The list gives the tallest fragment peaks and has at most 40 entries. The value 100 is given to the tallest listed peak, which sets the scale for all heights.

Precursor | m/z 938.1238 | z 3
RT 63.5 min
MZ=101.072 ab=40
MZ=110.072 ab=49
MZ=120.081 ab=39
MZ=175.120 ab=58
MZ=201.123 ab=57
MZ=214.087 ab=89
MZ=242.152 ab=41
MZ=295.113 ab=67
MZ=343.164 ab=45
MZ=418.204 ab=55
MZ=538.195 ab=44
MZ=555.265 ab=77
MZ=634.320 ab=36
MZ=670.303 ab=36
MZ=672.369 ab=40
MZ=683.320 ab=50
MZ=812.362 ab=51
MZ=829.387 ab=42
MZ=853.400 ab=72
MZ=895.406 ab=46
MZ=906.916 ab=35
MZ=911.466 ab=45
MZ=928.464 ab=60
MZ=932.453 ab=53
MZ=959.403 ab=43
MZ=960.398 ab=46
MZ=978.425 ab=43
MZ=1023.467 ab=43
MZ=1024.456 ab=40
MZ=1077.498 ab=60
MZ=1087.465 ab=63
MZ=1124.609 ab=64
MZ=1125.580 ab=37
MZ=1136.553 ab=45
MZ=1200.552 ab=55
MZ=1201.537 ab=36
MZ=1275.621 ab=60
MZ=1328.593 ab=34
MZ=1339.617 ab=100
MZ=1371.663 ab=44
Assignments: 175.120 y1 +R, 418.204 y3 +NE, 555.265 y4 +H, 683.320 y5 +Q, 812.362 y6 +E, 959.403 y7 +M(ox), 1087.465 y8 +Q, 1200.552 y9 +L, 1328.593 y10 +Q, 829.387 b7, 928.464 b8 +V, 1371.663 b12, 895.406 y7-CH4SO, 1023.467 y8-CH4SO, 1136.553 y9-CH4SO, 1125.580 b10-NH3, 201.123 a2, 932.453 precursor-NH3^3, 242.152 int IQ, 343.164 int LND, 101.072 imm Q, 110.072 imm H, 120.081 imm F, 960.398 y7 13C
Candidate: EVTSHFQVTLNDIQLQM(ox)EQHNER - 0.99
Chemical formula: C118H186N36O42S | Error: +8.9 ppm | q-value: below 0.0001 | Source protein: Alpha-taxilin (TXLNA, P40222) | Protein positions: 272-294 | Taxon: Homo sapiens | Observed mass: 2811.350 Da

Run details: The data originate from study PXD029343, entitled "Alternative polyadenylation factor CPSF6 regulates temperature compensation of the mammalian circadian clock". Sample origin: Homo sapiens. Proteins were cut into peptides with trypsin. Instrument and fragmentation method: Q Exactive HF, HCD.